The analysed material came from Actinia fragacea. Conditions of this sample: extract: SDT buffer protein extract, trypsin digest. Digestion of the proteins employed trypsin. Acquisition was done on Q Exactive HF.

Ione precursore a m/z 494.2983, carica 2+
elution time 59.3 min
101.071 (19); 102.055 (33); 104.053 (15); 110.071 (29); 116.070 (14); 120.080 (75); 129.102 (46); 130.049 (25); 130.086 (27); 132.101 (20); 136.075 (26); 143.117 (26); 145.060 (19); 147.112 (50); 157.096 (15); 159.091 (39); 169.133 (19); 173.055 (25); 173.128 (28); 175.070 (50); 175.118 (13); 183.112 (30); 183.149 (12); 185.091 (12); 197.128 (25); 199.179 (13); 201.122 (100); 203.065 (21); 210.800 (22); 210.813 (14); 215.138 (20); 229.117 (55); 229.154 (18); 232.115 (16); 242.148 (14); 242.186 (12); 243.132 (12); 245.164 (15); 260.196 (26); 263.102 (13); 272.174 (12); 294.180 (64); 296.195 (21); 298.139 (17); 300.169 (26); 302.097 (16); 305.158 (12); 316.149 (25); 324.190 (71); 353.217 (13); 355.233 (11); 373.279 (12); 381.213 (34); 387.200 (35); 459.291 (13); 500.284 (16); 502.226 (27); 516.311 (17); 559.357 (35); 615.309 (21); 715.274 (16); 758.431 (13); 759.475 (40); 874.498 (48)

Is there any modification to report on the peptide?
No modifications to list.

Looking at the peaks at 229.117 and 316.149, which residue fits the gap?
The spacing comes out at 87.032. That corresponds to serine (S), residue mass 87.032.

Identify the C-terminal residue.
It is lysine (K).

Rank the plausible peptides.
IDSIWLIK
Confidence in the match: confident

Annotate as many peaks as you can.
* 129.102 = y1-H2O
* 130.086 = y1-NH3
* 147.112 = y1
* 159.091 = immonium W
* 201.122 = a2
* 229.117 = b2
* 242.186 = y2-H2O
* 260.196 = y2
* 298.139 = b3-H2O
* 316.149 = b3
* 373.279 = y3
* 387.200 = int SIW
* 500.284 = int SIWL
* 502.226 = int DSIW
* 559.357 = y4
* 615.309 = b5
* 759.475 = y6
* 874.498 = y7

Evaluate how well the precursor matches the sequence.
Calculation gives m/z 494.2973, hence an error of +2.0 ppm.

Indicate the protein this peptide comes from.
Purple acid phosphatase (LOC116294917, A0A6P8HSQ0, Actinia tenebrosa), residues 432 to 439.